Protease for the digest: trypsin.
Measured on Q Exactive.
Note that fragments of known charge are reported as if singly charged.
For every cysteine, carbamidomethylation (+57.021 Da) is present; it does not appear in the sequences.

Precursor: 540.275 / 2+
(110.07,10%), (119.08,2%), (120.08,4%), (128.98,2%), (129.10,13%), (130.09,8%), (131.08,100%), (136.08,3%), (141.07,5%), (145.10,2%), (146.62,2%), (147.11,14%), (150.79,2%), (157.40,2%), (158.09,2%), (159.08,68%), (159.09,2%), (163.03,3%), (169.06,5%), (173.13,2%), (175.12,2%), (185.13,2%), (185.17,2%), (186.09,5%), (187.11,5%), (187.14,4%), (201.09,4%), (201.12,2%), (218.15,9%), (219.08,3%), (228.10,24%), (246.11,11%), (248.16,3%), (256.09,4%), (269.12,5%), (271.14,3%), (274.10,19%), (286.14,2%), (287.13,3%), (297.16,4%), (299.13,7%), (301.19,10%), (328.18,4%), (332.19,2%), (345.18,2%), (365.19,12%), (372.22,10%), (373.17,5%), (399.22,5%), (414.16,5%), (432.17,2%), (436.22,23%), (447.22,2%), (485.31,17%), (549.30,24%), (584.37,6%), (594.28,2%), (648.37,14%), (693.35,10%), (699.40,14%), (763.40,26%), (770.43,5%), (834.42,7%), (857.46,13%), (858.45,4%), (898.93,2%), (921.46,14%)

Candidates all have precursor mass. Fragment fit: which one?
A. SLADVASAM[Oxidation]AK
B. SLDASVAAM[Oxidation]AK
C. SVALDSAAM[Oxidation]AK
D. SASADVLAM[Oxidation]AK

D = SASADVLAM[Oxidation]AK. b and y ions that find a matching peak: 6 for A, 6 for B, 6 for C and 12 for D.

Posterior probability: 99%
Ion assignments:
| m/z | ion |
|---|---|
| 129.10 | y1-H2O |
| 130.09 | y1-NH3 |
| 131.08 | a2 |
| 141.07 | b2-H2O |
| 147.11 | y1 |
| 159.08 | b2 |
| 185.13 | internal-LA |
| 201.12 | y2-NH3 |
| 218.15 | y2 |
| 219.08 | internal-AM[Oxidation] |
| 228.10 | b3-H2O |
| 246.11 | b3 |
| 256.09 | internal-SAD-H2O |
| 274.10 | internal-SAD |
| 286.14 | internal-ADV |
| 299.13 | b4-H2O |
| 301.19 | y3-CH4SO |
| 328.18 | internal-DVL |
| 365.19 | y3 |
| 372.22 | y4-CH4SO |
| 373.17 | internal-SADV |
| 399.22 | internal-ADVL |
| 414.16 | b5-H2O |
| 432.17 | b5 |
| 436.22 | y4 |
| 485.31 | y5-CH4SO |
| 549.30 | y5 |
| 584.37 | y6-CH4SO |
| 648.37 | y6 |
| 699.40 | y7-CH4SO |
| 763.40 | y7 |
| 834.42 | y8 |
| 857.46 | y9-CH4SO |
| 921.46 | y9 |